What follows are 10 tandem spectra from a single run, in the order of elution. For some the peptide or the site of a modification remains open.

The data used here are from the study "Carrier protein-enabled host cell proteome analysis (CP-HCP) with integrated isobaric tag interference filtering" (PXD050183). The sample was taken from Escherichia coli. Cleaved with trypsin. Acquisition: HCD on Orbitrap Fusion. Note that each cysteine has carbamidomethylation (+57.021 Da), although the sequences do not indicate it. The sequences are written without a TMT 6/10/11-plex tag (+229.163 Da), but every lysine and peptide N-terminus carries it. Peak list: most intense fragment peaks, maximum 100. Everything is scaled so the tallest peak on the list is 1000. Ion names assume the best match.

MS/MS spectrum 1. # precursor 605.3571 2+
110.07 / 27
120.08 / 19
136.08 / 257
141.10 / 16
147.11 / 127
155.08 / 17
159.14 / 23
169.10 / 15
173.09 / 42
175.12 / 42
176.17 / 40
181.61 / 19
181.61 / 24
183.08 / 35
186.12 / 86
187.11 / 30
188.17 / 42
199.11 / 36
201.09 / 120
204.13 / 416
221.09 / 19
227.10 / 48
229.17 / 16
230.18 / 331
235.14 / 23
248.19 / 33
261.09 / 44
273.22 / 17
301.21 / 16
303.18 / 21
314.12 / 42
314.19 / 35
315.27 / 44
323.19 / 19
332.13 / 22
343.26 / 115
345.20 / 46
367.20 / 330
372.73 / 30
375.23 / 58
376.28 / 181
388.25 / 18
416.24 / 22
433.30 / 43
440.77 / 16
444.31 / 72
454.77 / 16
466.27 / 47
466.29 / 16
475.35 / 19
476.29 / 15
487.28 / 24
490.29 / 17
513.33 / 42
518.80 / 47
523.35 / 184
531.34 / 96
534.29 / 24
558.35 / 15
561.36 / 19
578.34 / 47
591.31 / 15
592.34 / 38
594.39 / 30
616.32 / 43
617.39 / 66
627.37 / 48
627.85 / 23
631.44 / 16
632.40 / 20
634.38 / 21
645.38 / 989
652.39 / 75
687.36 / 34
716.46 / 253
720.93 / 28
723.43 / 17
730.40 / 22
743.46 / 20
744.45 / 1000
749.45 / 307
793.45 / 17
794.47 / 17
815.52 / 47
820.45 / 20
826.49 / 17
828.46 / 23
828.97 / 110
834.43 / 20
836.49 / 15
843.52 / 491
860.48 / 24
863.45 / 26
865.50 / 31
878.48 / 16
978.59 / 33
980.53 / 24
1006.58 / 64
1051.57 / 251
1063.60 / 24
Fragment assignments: 120.08 immonium F | 345.20 b1 | 376.28 y1 | 388.25 a2 | 416.24 b2 | 487.28 b3 | 523.35 y2 | 594.39 y3 | 616.32 b4 | 687.36 b5 | 723.43 y4 | 794.47 y5 | 834.43 b6 | 865.50 y6
Candidates: {"DAAEAFK": 0.85}
Molecular formula: C49[13C]8H90N10[15N]2O16
Taxon: Escherichia coli

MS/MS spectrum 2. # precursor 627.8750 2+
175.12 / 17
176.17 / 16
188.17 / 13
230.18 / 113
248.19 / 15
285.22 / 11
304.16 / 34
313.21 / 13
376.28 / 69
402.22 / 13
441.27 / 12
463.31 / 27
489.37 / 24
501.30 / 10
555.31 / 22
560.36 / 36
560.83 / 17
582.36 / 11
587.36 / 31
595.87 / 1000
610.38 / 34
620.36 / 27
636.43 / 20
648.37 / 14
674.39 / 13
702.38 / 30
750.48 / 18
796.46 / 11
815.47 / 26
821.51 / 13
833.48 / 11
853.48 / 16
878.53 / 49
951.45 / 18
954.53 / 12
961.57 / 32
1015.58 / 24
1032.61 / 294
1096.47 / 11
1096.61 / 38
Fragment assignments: 376.28 y1 | 441.27 b3-CH4SO | 489.37 y2 | 555.31 b4-CH4SO | 595.87 precursor-CH4SO^2 | 636.43 y3 | 702.38 b5-CH4SO | 750.48 y4 | 815.47 b6-CH4SO | 821.51 y5 | 878.53 y6
Candidates: {"M[Oxidation]GANFLK": 0.90}
Molecular formula: C51[13C]8H97N11[15N]2O14S
Taxon: Escherichia coli

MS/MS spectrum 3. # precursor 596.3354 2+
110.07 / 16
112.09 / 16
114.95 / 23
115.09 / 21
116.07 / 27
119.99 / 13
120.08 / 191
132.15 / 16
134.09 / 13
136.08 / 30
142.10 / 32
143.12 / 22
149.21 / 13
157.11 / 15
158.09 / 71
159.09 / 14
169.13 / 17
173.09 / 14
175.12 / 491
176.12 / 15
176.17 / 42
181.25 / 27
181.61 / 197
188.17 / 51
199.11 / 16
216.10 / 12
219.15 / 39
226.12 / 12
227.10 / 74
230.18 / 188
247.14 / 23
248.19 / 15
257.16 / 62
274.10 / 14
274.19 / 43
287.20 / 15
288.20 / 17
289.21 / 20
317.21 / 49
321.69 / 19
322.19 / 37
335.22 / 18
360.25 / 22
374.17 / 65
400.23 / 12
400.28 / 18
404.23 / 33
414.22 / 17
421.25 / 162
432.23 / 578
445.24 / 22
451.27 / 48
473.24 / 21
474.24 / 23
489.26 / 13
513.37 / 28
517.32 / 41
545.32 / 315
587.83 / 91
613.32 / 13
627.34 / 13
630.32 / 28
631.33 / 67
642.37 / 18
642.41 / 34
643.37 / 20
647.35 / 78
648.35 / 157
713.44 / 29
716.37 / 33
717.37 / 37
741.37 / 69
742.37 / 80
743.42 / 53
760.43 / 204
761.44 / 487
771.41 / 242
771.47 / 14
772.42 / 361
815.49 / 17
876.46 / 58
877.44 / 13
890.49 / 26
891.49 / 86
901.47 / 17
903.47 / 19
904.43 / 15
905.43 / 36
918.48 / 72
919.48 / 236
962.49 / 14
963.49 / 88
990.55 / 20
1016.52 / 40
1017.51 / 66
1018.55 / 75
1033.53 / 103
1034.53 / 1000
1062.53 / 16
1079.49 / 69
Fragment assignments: 112.09 immonium R-NH3 | 120.08 immonium F | 157.11 y1-H2O | 158.09 y1-NH3 | 175.12 y1 | 257.16 y2-NH3 | 274.19 y2 | 289.21 a1 | 317.21 b1 | 374.17 int PEF | 404.23 a2 | 414.22 b2-H2O | 421.25 y3 | 432.23 b2 | 473.24 int PEFV | 517.32 a3 | 545.32 b3 | 630.32 y5-NH3 | 642.37 b4 | 647.35 y5 | 743.42 y6-NH3 | 760.43 y6 | 771.41 b5 | 890.49 a6 | 918.48 b6
Candidates: {"SDIPEFVR": 0.99}
Molecular formula: C51[13C]4H87N12[15N]O16
Taxon: Escherichia coli

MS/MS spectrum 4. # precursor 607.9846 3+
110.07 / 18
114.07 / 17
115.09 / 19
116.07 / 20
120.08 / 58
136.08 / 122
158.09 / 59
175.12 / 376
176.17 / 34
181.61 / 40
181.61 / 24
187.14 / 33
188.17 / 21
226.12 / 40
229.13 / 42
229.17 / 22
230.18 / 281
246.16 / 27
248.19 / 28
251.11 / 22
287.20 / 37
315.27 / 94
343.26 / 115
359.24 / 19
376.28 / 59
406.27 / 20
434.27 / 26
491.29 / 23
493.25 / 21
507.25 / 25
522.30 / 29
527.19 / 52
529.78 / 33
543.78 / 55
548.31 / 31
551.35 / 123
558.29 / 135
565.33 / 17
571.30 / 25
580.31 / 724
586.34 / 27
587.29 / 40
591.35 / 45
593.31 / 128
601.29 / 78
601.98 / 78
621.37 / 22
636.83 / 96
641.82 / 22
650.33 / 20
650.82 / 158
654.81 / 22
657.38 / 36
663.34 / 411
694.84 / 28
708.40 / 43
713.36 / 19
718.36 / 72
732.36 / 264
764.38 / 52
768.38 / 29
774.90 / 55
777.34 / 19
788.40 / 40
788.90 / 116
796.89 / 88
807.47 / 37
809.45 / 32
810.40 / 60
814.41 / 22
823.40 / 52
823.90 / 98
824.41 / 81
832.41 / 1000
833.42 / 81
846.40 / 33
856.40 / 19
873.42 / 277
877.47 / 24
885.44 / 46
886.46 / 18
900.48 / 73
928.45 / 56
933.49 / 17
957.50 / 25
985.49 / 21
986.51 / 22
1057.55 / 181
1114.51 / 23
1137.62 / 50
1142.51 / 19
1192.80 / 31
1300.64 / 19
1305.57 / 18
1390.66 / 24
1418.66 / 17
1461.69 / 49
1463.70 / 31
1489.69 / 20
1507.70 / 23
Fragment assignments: no assignments
Candidates: no confident match

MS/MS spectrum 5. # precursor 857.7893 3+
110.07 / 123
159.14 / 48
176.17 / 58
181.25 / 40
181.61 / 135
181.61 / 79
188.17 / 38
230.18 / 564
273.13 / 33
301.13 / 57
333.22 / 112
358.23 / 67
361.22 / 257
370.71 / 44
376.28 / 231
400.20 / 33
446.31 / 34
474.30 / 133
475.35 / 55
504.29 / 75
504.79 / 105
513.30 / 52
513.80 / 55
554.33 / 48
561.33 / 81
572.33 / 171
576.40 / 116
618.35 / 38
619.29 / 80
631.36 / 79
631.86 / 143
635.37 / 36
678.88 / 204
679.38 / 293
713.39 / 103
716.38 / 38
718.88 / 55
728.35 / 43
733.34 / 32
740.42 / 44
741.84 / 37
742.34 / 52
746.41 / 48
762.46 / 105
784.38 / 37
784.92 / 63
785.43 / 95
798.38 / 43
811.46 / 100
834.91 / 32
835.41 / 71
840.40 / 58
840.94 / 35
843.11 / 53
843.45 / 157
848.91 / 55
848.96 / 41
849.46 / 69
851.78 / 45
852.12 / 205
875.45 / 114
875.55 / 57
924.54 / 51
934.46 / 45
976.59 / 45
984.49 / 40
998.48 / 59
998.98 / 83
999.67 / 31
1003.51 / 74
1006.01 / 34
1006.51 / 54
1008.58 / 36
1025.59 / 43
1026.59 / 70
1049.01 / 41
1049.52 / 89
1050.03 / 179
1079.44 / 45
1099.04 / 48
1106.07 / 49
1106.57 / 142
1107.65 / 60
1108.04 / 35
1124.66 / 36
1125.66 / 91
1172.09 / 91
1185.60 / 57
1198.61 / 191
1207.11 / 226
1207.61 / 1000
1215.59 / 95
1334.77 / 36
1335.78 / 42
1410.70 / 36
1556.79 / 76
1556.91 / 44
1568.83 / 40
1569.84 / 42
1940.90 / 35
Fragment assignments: no assignments
Candidates: not identified

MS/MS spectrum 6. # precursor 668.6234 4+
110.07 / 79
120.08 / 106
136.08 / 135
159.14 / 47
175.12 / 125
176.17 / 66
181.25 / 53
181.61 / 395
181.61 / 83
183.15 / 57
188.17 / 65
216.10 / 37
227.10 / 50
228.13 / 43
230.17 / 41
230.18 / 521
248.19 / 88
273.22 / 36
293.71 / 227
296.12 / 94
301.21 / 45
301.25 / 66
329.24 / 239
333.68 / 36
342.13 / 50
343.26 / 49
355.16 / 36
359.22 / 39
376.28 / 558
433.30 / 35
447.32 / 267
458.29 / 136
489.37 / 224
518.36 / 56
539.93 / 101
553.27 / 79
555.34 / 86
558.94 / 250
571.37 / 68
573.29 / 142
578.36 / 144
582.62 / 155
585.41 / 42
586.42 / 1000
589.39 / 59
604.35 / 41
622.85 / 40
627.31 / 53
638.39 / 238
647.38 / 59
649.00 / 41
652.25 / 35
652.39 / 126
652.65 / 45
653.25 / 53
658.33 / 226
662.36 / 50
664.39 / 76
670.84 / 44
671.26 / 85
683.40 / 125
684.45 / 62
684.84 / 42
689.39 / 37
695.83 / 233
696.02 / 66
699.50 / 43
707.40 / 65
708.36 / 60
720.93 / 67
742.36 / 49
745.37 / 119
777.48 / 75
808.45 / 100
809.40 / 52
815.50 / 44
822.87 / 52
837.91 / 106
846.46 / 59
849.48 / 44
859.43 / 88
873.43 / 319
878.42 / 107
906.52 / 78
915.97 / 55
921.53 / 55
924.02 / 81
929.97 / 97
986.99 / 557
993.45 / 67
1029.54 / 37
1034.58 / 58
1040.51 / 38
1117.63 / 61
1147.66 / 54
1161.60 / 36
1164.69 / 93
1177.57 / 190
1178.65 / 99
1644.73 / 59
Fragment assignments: no assignments
Candidates: no reliable match

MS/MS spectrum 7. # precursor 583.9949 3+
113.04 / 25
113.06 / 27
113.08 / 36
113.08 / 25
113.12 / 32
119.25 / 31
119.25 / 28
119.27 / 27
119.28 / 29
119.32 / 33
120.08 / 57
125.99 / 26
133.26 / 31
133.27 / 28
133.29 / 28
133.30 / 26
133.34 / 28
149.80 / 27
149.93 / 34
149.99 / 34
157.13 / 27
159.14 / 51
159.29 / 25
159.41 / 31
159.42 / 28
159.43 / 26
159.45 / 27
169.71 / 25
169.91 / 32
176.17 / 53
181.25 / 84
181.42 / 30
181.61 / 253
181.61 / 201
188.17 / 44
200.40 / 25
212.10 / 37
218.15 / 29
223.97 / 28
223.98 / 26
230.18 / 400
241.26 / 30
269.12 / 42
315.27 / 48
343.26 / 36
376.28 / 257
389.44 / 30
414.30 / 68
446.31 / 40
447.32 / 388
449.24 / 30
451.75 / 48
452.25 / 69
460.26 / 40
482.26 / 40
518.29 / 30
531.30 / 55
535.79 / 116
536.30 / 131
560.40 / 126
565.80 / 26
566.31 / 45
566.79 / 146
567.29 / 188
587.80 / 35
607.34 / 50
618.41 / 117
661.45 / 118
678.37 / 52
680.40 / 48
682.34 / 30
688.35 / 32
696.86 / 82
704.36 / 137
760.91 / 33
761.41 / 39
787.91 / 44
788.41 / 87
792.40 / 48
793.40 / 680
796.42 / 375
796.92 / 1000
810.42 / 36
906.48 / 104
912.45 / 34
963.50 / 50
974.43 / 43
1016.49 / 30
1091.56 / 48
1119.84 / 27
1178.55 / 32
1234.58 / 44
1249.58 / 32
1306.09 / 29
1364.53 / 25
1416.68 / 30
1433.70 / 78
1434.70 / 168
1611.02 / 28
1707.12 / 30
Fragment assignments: no assignments
Candidates: no peptide assigned

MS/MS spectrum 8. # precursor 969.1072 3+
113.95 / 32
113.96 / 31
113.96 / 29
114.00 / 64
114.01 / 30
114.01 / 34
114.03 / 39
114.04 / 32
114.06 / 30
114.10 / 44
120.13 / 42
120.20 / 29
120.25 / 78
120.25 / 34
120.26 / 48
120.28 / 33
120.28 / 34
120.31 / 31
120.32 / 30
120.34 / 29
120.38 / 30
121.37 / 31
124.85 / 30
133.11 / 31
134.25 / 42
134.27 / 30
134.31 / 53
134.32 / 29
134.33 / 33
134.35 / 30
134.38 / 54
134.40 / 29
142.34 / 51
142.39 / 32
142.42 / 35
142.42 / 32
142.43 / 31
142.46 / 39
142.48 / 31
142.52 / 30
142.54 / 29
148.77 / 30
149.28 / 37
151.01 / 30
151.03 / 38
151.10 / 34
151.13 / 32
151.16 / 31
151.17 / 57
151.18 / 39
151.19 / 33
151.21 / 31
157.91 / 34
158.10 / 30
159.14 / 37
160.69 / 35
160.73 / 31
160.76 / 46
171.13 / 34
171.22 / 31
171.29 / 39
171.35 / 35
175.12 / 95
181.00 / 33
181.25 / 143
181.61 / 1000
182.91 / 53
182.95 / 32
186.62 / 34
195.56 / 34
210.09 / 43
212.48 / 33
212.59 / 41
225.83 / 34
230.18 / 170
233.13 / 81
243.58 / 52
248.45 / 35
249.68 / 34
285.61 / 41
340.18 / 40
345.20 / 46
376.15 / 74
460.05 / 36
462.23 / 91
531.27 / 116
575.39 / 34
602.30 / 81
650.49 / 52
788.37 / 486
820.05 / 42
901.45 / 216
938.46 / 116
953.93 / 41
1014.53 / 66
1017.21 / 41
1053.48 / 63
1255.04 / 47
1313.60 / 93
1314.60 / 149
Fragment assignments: 175.12 y1 | 345.20 b1 | 376.15 int DPY | 462.23 y4 | 531.27 b3 | 602.30 b4 | 788.37 b6 | 901.45 b7 | 938.46 y8 | 1014.53 b8 | 1053.48 y9 | 1313.60 y11 | 1314.60 y11+i
Candidates: {"DADAADLITSDCDPYDSEFITGER": 0.90}
Molecular formula: C119[13C]4H186N29[15N]O49S
Taxon: Escherichia coli

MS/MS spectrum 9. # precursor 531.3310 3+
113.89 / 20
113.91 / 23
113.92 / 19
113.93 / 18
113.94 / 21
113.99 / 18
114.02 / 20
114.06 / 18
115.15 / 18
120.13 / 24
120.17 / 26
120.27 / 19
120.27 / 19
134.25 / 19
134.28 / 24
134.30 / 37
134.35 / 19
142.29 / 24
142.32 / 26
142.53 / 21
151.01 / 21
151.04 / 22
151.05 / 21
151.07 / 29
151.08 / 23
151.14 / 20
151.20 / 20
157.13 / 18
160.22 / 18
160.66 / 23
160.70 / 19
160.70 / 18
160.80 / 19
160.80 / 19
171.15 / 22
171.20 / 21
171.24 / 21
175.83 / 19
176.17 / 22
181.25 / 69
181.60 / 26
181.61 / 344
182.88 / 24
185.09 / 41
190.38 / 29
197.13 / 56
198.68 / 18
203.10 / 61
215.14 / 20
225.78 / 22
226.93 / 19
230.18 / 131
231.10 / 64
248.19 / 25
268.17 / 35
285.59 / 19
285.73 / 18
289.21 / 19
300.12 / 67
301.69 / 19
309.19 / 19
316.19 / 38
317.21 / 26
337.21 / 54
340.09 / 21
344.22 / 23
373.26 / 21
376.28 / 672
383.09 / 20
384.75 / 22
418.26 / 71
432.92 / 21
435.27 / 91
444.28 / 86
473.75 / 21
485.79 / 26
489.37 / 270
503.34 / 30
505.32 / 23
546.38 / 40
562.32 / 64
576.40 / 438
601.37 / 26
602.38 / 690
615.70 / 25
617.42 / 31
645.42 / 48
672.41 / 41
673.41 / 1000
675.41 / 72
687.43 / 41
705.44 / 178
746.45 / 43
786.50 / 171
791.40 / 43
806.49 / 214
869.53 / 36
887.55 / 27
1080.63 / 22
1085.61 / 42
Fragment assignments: 289.21 a1 | 317.21 b1 | 344.22 y4-H2O^2 | 376.28 y1 | 418.26 b2 | 489.37 y2 | 503.34 a3 | 576.40 y3 | 602.38 b4 | 645.42 a5 | 673.41 b5 | 687.43 y4-H2O | 705.44 y4 | 786.50 b6 | 806.49 y5 | 869.53 b7-H2O | 887.55 b7 | 1085.61 b9-H2O
Candidates: {"STLAAITESLK": 0.99}
Molecular formula: C65[13C]8H128N14[15N]2O22
Taxon: Escherichia coli

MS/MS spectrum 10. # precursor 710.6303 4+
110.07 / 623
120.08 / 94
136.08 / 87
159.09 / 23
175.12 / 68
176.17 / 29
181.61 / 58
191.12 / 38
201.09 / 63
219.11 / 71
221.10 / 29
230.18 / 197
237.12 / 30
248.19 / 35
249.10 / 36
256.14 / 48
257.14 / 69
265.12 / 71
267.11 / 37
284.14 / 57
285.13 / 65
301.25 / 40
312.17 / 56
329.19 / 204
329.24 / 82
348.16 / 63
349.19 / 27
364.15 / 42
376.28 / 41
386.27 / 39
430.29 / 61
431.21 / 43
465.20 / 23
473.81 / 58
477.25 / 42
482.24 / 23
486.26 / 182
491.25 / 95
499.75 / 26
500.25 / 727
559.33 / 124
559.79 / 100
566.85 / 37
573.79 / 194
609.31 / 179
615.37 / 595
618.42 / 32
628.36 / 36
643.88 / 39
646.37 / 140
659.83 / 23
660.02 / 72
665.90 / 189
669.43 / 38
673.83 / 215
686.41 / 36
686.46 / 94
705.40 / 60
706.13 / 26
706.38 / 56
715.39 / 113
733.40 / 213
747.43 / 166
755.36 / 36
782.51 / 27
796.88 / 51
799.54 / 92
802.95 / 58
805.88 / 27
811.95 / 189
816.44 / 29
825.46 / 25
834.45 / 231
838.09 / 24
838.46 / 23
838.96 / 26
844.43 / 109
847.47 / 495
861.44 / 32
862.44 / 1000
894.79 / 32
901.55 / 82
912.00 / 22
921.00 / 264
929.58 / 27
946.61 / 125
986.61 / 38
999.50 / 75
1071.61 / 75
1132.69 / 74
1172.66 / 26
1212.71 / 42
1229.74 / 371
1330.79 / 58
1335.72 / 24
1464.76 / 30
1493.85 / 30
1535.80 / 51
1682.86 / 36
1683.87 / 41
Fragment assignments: 110.07 immonium H | 120.08 immonium F | 136.08 immonium Y | 159.09 immonium W | 175.12 y1 | 191.12 int FA-CO | 201.09 int AE | 219.11 int FA | 237.12 int YT-CO | 249.10 int EH-H2O | 256.14 int PW-CO | 257.14 int HF-CO | 265.12 int YT | 267.11 int EH | 284.14 int PW | 285.13 int HF | 312.17 y3-NH3 | 329.19 y3 | 348.16 int FAE | 364.15 int AEY | 430.29 b2 | 431.21 int PWF | 465.20 int AEYT | 473.81 y6^2 | 491.25 b7-H2O^2 | 500.25 b7^2 | 559.33 b3 | 566.85 y7^2 | 573.79 b8^2 | 609.31 b9^2 | 615.37 y8^2 | 618.42 int FIK | 628.36 b4-H2O | 646.37 b4 | 660.02 y14^3 | 665.90 y9^2 | 669.43 y4-NH3 | 673.83 b10^2 | 686.46 y4 | 705.40 a5 | 706.13 precursor-H2O^4 | 706.38 precursor-NH3^4 | 715.39 b5-H2O | 733.40 b5 | 747.43 y10^2 | 755.36 b11^2 | 782.51 y5-NH3 | 796.88 b12-H2O^2 | 799.54 y5 | 802.95 y11-H2O^2 | 805.88 b12^2 | 811.95 y11^2 | 834.45 a6 | 838.46 y12-H2O^2 | 838.96 y12-NH3^2 | 844.43 b6-H2O | 847.47 y12^2 | 862.44 b6 | 901.55 int PWFIK | 912.00 y13-H2O^2 | 921.00 y13^2 | 929.58 y6-NH3 | 946.61 y6 | 999.50 b7 | 1132.69 y7 | 1212.71 y8-NH3 | 1229.74 y8 | 1330.79 y9 | 1493.85 y10
Candidates: {"VTESSEHFAEYTPWFIKPGR": 0.99}
Molecular formula: C127[13C]8H197N29[15N]2O36
Taxon: Escherichia coli